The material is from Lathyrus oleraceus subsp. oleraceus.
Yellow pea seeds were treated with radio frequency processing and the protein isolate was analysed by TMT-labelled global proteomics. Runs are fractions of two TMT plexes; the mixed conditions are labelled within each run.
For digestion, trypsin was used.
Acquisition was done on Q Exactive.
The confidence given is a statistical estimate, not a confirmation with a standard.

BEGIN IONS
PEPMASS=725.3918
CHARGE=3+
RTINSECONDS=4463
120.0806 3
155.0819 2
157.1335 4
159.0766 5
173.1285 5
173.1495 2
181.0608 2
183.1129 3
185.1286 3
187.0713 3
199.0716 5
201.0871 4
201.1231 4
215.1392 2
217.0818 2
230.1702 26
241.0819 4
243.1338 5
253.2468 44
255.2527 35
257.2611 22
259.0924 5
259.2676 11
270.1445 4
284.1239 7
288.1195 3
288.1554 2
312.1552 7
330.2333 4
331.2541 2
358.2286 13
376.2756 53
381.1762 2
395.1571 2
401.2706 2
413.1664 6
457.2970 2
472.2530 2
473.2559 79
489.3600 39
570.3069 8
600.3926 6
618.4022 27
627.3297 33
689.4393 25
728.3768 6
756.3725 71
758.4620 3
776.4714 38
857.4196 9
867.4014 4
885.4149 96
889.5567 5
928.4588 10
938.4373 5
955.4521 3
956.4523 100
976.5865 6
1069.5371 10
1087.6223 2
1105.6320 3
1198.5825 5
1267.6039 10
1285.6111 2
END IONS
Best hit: [TMT6plex]-QDPGEEAIESLSAELK[TMT6plex] - 0.99
Mods: a TMT 6/10/11-plex tag on the N-terminus and a TMT 6/10/11-plex tag on K16; Theoretical neutral mass: 2173.1520 Da; Error: +0.7 ppm; Explained intensity: 85%; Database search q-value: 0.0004; Protein: Poly [ADP-ribose] polymerase (KIW84_074439, A0A9D4VTX5); Species: Pisum sativum; Precursor neutral mass: 2173.154 Da; Order taken from the database: none
Fragment ions:
155.0819  internal PG
157.1335  internal AI-28
159.0766  internal SA
173.1285  internal SL-28
183.1129  internal SL-18
185.1286  internal AI
187.0713  internal GE
199.0716  internal ES-18
201.0871  internal EA
201.1231  internal SL
215.1392  internal IE-28
217.0818  internal ES
230.1702  tag ion
241.0819  internal EE-18
243.1338  internal IE
259.0924  internal EE
270.1445  internal SLS-18
284.1239  internal PGE
288.1195  internal SAE
288.1554  internal SLS
330.2333  a(1)
358.2286  b(1)
376.2756  y(1)
413.1664  internal PGEE
473.2559  b(2)
489.3600  y(2)
570.3069  b(3)
600.3926  y(3)-18
618.4022  y(3)
627.3297  b(4)
689.4393  y(4)
728.3768  a(5)
756.3725  b(5)
758.4620  y(5)-18
776.4714  y(5)
857.4196  a(6)
867.4014  b(6)-18
885.4149  b(6)
889.5567  y(6)
928.4588  a(7)
938.4373  b(7)-18
956.4523  b(7)
976.5865  y(7)
1069.5371  b(8)
1087.6223  y(8)-18
1105.6320  y(8)
1198.5825  b(9)
1267.6039  b(10)-18
1285.6111  b(10)